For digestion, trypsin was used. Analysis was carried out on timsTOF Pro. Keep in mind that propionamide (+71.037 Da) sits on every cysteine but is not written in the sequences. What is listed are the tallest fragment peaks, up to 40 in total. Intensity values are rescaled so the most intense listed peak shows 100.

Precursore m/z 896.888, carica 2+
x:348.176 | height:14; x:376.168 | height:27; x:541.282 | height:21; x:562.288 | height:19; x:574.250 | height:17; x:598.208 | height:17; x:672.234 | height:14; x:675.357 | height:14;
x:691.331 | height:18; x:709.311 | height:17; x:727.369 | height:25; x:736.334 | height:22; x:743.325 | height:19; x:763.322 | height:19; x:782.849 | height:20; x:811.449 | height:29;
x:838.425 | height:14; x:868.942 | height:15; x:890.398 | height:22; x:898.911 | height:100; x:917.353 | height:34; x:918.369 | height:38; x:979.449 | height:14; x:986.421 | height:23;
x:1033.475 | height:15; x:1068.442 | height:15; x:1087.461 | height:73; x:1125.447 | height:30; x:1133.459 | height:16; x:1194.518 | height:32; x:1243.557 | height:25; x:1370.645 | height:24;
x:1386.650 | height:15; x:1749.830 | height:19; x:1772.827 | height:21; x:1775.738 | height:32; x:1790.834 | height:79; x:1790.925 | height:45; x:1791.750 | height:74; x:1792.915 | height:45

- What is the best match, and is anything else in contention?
  1) NNFCGVGICYGSM[Oxidation]NR 0.99

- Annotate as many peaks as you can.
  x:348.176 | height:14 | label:a3; x:376.168 | height:27 | label:b3; x:541.282 | height:21 | label:n/a; x:562.288 | height:19 | label:n/a; x:574.250 | height:17 | label:n/a; x:598.208 | height:17 | label:n/a; x:672.234 | height:14 | label:n/a; x:675.357 | height:14 | label:n/a;
x:691.331 | height:18 | label:n/a; x:709.311 | height:17 | label:y12²⁺; x:727.369 | height:25 | label:n/a; x:736.334 | height:22 | label:n/a; x:743.325 | height:19 | label:y6; x:763.322 | height:19 | label:b7; x:782.849 | height:20 | label:y13²⁺; x:811.449 | height:29 | label:n/a;
x:838.425 | height:14 | label:n/a; x:868.942 | height:15 | label:n/a; x:890.398 | height:22 | label:n/a; x:898.911 | height:100 | label:n/a; x:917.353 | height:34 | label:y7; x:918.369 | height:38 | label:n/a; x:979.449 | height:14 | label:n/a; x:986.421 | height:23 | label:n/a;
x:1033.475 | height:15 | label:n/a; x:1068.442 | height:15 | label:n/a; x:1087.461 | height:73 | label:y9; x:1125.447 | height:30 | label:n/a; x:1133.459 | height:16 | label:n/a; x:1194.518 | height:32 | label:n/a; x:1243.557 | height:25 | label:y11; x:1370.645 | height:24 | label:n/a;
x:1386.650 | height:15 | label:n/a; x:1749.830 | height:19 | label:n/a; x:1772.827 | height:21 | label:n/a; x:1775.738 | height:32 | label:n/a; x:1790.834 | height:79 | label:n/a; x:1790.925 | height:45 | label:n/a; x:1791.750 | height:74 | label:n/a; x:1792.915 | height:45 | label:n/a

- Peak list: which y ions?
  y6, y7, y9, y11, y12 and y13.